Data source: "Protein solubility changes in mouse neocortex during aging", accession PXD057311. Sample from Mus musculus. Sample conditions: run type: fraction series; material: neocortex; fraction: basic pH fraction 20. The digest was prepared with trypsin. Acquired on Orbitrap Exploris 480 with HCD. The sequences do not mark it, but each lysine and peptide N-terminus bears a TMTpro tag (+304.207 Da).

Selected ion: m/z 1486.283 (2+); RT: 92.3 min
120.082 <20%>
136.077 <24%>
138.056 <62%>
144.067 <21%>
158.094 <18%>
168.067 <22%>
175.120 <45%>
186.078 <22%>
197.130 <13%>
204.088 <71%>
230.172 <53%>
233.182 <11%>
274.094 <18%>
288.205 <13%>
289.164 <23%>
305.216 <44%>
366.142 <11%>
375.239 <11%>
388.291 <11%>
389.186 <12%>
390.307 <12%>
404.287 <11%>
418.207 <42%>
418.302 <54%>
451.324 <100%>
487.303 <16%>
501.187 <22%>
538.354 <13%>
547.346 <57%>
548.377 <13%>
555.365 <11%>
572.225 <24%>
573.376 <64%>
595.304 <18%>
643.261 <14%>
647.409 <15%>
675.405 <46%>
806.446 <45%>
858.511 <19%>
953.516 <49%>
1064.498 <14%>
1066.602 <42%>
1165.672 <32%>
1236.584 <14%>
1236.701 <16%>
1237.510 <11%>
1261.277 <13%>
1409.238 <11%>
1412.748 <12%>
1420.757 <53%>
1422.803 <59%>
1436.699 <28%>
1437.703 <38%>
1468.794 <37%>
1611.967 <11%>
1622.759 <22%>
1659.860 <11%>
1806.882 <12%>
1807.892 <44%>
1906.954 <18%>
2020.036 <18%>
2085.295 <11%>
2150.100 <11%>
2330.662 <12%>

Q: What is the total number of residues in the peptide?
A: The peptide has 24 residues.

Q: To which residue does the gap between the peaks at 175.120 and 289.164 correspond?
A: The gap is 114.044, which matches asparagine (N), residue mass 114.043.

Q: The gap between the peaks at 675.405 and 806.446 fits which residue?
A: The spacing comes out at 131.041. That corresponds to methionine (M), residue mass 131.040.

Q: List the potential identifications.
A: LEQMFLVALADTVATTSTELDENR
ID confidence: 0.99

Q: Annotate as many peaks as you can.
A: 120.082 (imm F); 158.094 (y1-NH3); 175.120 (y1); 289.164 (y2); 305.216 (whole tag); 390.307 (a1); 418.207 (y3); 418.302 (b1); 547.346 (b2); 647.409 (a3); 675.405 (b3); 806.446 (b4); 953.516 (b5); 1064.498 (y9); 1066.602 (b6); 1165.672 (b7); 1236.584 (y11); 1236.701 (b8); 1436.699 (y13); 1437.703 (y13 isotope); 1622.759 (y15); 1806.882 (y17)

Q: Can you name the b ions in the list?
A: b1, b2, b3, b4, b5, b6, b7 and b8.

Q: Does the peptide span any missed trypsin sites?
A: Zero missed sites.

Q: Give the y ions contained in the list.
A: y1, y2, y3, y9, y11, y13, y15 and y17.

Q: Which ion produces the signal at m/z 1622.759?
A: For m/z 1622.759, the assignment is y15: the last 15 residues (ADTVATTSTELDENR), charge 1+.